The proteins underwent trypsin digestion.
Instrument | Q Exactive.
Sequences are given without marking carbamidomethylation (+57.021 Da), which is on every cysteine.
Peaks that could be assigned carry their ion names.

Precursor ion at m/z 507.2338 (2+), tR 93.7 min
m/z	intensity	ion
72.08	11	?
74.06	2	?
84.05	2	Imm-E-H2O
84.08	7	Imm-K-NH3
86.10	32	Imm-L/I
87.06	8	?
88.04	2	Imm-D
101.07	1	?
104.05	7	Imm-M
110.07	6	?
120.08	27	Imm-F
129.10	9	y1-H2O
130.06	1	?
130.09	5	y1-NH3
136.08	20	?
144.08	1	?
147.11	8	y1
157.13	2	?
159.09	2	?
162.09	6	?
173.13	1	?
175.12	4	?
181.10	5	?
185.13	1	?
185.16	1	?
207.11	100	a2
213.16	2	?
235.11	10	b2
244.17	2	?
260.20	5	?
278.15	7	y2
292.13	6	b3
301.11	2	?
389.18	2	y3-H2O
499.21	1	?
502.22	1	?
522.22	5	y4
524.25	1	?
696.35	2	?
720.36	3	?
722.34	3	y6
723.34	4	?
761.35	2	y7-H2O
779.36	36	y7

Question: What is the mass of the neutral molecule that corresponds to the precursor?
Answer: Mass (neutral) 1012.453 Da, computed as (m/z − 1.00728) × 2.

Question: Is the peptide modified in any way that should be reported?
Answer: The answer is no.

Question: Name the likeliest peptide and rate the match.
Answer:
#1 SFGSLDEMK: 99%